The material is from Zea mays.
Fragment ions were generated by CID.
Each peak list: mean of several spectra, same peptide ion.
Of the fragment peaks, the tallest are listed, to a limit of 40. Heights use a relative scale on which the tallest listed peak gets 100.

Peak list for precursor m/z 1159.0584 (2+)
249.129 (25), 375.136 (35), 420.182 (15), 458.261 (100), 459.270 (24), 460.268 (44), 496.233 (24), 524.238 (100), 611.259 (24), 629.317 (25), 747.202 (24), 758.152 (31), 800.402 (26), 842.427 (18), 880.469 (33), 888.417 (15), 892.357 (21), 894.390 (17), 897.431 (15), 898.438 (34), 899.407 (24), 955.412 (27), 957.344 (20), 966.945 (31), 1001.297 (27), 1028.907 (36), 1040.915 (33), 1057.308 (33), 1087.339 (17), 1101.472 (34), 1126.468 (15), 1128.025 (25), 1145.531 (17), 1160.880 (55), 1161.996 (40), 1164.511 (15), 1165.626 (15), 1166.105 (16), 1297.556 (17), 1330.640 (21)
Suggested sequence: TVEGHPYLQFASEDIGDPSVR
Estimated probability: 0.90
Mods: none | Chemical formula: C102H153N27O35 | Calculated monoisotopic mass: 2316.1022 Da | Matched intensity: 25%
Explained peaks:
- y4, 458.261
- y11, 1145.531
- b5, 524.238
- b8, 897.431
- b12, 1330.640
- y16-H2O^2, 888.417
- y4 isotope, 459.270